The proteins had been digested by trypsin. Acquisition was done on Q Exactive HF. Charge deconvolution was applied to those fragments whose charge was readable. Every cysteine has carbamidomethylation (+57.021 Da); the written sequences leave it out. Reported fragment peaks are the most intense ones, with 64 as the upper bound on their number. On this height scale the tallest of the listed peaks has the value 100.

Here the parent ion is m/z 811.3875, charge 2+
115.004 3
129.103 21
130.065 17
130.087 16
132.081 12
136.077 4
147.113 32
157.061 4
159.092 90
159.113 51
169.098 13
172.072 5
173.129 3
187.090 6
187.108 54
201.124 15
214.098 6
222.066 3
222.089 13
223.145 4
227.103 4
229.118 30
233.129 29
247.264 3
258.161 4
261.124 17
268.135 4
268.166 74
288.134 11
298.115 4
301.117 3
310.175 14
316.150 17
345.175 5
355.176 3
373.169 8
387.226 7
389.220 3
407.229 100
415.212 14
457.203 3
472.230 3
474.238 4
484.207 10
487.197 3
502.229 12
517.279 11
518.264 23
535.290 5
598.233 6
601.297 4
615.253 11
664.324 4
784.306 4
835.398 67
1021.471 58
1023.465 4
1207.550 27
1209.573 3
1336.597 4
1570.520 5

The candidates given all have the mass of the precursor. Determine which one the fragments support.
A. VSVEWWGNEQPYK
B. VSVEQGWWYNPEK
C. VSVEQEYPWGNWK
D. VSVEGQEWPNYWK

Answer: A

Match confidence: 99%
Annotated peaks: 147.113 y1, 310.175 y2, 407.229 y3, 535.290 y4, 664.324 y5, 835.398 y7, 1021.471 y8, 1207.550 y9, 1336.597 y10, 187.108 b2, 601.297 b5, 129.103 y1-H2O, 130.087 y1-NH3, 389.220 y3-H2O, 517.279 y4-H2O, 518.264 y4-NH3, 502.229 y8-H2O^2, 169.098 b2-H2O, 268.166 b3-H2O, 159.113 a2, 172.072 internal GN, 201.124 internal VE-CO, 229.118 internal VE, 233.129 internal PY-CO, 261.124 internal PY, 301.117 internal GNE, 316.150 internal SVE, 487.197 internal WGNE, 136.077 Imm-Y, 159.092 Imm-W